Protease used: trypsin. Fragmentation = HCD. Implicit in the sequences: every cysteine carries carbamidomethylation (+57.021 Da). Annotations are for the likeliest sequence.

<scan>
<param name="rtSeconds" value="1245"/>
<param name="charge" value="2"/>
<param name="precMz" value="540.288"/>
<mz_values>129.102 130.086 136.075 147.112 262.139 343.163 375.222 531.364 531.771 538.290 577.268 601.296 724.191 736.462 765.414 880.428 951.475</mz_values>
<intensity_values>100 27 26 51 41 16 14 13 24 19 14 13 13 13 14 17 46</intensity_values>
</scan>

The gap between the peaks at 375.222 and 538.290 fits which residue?
The spacing comes out at 163.068. That corresponds to tyrosine (Y), residue mass 163.063.

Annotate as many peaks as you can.
y1 +K at 147.112; y2 +D at 262.139; y3 +L at 375.222; y4 +Y at 538.290; y6 +IN at 765.414; y7 +D at 880.428; y8 +A at 951.475; y1-H2O at 129.102; y1-NH3 at 130.086; precursor-NH3²⁺ at 531.771; imm Y at 136.075

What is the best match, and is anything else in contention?
KADINYLDK
Confidence: 0.99
Could also be: none

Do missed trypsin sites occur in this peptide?
Missed sites: 1, after K1.

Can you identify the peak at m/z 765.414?
Identity of m/z 765.414: y6 - the last 6 residues (INYLDK), charge 1+.

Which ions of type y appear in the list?
y1, y2, y3, y4, y6, y7 and y8.